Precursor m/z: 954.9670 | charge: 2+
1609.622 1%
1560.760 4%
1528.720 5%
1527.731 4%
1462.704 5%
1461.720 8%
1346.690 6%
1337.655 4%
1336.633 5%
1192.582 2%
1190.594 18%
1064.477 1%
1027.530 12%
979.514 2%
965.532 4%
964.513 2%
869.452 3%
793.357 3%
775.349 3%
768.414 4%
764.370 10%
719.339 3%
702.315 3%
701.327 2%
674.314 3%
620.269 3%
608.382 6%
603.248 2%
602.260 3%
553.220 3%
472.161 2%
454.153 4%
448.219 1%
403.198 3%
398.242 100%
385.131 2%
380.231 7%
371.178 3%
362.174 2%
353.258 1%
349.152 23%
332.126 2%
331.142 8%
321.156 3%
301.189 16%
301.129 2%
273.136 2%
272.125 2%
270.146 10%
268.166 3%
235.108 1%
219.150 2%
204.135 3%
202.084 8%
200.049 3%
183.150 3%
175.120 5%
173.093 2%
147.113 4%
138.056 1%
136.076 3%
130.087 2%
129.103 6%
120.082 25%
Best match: NSFVDGVYGTTC[+57.0215]PIPPGK (prob. 0.99)
Modified residues: carbamidomethylation on C12
Calculated monoisotopic mass: 1907.9087 Da
Mass error: +5.6 ppm
Explained intensity: 74%
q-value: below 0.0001
Stretches of unproven order: N1-S2, G9-T10, P13-I14
Matched peaks: 147.113 y1; 204.135 y2; 301.189 y3; 398.242 y4; 608.382 y6; 768.414 y7; 869.452 y8; 1027.530 y10; 1190.594 y11; 1346.690 y13; 1461.720 y14; 1560.760 y15; 202.084 b2; 349.152 b3; 448.219 b4; 620.269 b6; 719.339 b7; 129.103 y1-H2O; 130.087 y1-NH3; 380.231 y4-H2O; 331.142 b3-H2O; 332.126 b3-NH3; 602.260 b6-H2O; 603.248 b6-NH3; 701.327 b7-H2O; 702.315 b7-NH3; 321.156 a3; 235.108 int(SF); 272.125 int(VDG); 362.174 int(FVD); 371.178 int(C[+57.0215]PI); 120.082 imm(F); 136.076 imm(Y)

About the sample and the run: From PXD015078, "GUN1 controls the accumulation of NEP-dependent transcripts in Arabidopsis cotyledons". The biological material was derived from Arabidopsis thaliana. Experimental condition: strain: Col-0; genotype: wild type; material: seedlings (cotyledons); treatment: lincomycin; time: 6 days after sowing; extract: soluble protein fraction. Protease: trypsin. Analysis was carried out on Q Exactive.